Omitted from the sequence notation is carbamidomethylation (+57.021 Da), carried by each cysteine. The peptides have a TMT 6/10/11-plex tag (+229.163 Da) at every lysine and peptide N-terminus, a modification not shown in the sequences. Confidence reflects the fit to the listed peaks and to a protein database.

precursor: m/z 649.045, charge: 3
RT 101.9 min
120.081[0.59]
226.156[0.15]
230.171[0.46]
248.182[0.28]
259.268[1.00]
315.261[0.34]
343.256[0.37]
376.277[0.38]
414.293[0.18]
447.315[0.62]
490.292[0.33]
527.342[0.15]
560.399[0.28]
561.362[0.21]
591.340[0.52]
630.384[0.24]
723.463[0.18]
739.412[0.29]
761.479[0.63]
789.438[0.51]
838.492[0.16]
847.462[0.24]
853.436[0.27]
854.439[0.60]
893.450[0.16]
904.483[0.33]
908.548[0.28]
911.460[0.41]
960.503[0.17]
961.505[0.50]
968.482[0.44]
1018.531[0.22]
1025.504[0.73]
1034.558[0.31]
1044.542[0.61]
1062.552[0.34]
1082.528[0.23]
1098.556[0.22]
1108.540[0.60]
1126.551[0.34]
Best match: ALFSIFAQDYLAK
Estimated confidence: 98%
Other possibilities: none found
Modified residues: only the fixed ones
Chemical formula: C88[13C]8H147N17[15N]2O23
Share of listed intensity explained: 28%
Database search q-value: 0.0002
Protein match: Spore coat protein I (cotI, O34656)
Position in protein: 81-93
Species: Bacillus subtilis
Observed mass: 1944.113 Da
Order not shown by the fragments: A1-L2, S4-I5, A7-Q8
Ion assignments: imm(F) = 120.08, tag ion = 230.17, y1 = 376.28, b2 = 414.29, y2 = 447.32, y3 = 560.40, b3 = 561.36, b4-H2O = 630.38, y4 = 723.46, b5 = 761.48, y5 = 838.49, b6 = 908.55

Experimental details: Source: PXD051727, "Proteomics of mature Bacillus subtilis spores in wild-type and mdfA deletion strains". Species of origin: Bacillus subtilis PY79. Conditions of this sample: strain: PY79; material: mature spores; extract: high pH reversed-phase peptide fraction; fraction: 8. Proteolysis: trypsin. Recorded on Orbitrap Fusion.